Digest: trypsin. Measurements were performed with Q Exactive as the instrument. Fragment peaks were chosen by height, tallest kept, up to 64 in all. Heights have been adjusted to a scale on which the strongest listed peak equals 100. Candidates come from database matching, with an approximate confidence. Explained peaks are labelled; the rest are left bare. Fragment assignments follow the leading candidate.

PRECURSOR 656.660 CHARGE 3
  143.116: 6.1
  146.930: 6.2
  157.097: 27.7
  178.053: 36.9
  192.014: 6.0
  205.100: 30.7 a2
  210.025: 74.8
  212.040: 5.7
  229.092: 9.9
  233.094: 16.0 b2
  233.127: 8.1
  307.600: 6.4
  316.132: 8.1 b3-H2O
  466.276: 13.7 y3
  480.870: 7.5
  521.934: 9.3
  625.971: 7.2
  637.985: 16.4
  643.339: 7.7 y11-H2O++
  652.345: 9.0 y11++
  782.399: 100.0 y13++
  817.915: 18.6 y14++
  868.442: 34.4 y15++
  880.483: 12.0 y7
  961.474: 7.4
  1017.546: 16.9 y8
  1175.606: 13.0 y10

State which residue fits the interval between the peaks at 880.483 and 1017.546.
The observed gap, 137.063, agrees with the residue mass of histidine (H), 137.059.

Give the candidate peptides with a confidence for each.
{"TMTAPYQSAHSLVN(deam)KYR": "98%"}